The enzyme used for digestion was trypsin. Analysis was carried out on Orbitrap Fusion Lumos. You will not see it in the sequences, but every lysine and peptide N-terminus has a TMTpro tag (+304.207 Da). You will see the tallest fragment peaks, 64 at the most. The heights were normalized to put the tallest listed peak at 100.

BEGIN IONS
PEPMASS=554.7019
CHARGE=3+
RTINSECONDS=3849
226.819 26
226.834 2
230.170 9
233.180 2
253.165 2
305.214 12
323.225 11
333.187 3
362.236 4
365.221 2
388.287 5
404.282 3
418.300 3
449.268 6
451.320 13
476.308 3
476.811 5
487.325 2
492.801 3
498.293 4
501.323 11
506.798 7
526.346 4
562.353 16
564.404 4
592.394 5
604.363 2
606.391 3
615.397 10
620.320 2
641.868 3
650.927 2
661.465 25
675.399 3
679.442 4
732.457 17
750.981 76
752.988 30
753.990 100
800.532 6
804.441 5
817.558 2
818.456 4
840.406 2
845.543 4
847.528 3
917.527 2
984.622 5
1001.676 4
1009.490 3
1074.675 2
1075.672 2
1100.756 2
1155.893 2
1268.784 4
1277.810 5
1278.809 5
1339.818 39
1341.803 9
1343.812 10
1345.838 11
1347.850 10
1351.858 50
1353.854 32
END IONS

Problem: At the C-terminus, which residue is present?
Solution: Residue: lysine (K).

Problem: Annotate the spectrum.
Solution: 305.214 tag ion, 362.236 b1, 449.268 b2, 451.320 y1, 501.323 b7(2+), 562.353 b3, 564.404 y2, 606.391 b9(2+), 650.927 y9(2+), 661.465 y3, 732.457 b5, 800.532 y4-NH3, 817.558 y4, 845.543 b6, 984.622 b7-NH3, 1001.676 y6, 1100.756 y7

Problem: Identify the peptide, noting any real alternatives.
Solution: GSIVAIRPIK
Estimated confidence: high, 99%

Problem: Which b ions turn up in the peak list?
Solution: b1, b2, b3, b5, b6, b7 and b9.

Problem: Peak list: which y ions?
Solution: y1, y2, y3, y4, y6, y7 and y9.

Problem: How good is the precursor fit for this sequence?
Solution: Referenced to the computed m/z of 554.7022, the error is -0.6 ppm.